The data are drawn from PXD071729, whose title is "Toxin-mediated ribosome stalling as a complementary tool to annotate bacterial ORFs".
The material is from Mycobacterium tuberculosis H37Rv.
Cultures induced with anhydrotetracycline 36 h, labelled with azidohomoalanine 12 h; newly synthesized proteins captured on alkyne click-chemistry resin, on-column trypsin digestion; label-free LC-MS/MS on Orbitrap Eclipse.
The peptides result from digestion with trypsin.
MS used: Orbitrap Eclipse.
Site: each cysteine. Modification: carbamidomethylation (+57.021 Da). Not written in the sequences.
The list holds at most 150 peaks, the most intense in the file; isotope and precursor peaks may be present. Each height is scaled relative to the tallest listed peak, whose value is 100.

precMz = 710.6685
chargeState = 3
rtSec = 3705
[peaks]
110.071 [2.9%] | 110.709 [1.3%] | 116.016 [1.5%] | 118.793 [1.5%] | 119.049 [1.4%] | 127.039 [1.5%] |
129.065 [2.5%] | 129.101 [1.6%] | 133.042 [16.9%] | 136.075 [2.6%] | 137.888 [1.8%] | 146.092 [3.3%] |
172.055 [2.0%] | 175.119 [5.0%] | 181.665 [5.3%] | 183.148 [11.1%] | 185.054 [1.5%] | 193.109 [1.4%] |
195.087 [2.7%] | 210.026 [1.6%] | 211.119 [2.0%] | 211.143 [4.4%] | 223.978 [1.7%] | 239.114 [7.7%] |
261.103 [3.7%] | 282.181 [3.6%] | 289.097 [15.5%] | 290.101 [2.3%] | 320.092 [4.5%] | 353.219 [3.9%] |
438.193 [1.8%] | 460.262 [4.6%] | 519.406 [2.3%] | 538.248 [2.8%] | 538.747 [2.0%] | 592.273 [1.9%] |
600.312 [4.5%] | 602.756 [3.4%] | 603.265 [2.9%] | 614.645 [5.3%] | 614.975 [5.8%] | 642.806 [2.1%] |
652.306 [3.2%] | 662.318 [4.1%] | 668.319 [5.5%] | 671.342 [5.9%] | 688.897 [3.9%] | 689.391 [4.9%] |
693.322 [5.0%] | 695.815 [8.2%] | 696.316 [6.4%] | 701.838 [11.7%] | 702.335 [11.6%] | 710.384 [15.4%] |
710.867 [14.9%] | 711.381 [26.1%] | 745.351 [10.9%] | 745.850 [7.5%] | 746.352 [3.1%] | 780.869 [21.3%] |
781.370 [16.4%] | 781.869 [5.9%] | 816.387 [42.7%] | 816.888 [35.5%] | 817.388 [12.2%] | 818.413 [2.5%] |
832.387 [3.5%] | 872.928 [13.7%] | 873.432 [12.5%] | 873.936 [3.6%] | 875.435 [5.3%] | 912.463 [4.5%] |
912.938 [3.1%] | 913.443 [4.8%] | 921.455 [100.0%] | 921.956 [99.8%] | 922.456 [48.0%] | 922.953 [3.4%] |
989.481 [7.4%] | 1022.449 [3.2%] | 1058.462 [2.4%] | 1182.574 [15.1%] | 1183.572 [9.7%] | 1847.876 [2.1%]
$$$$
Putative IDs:
1. AGCPIAAVSVEAGDEQDRER | 0.99
Modifications: only the fixed ones; Elemental formula: C85H140N28O34S; Calculated mass: 2128.9807 Da; Precursor error: +1.4 ppm; Cleavages seen: 13 of 19; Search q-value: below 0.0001; Protein's organism: Mycobacterium tuberculosis; Observed mass: 2128.984 Da
Fragment assignments:
921.46,y17(2+)
921.96,y17(2+) M+1
922.46,y17(2+) M+2
816.39,y15(2+)
816.89,y15(2+) M+1
780.87,y14(2+)
133.04,imm(C(cam))
781.37,y14(2+) M+1
289.10,b3
872.93,y16(2+)
873.43,y16(2+) M+1
817.39,y15(2+) M+2
183.15,int. PI-CO
745.35,y13(2+)
695.82,y12(2+)
745.85,y13(2+) M+1
696.32,y12(2+) M+1
781.87,y14(2+) M+2
175.12,y1
913.44,y17-NH3(2+) M+1
460.26,y3
912.46,y17-H2O(2+)
211.14,int. PI
353.22,int. PIAA
261.10,a3
873.94,y16(2+) M+2
282.18,int. PIA
832.39,y6
922.95,y17(2+) M+3
602.76,y10(2+)
652.31,y11(2+)
912.94,y17-NH3(2+)
746.35,y13(2+) M+2
538.25,y9(2+)
129.07,b2
1058.46,y9-NH3
290.10,b3 M+1
538.75,y9(2+) M+1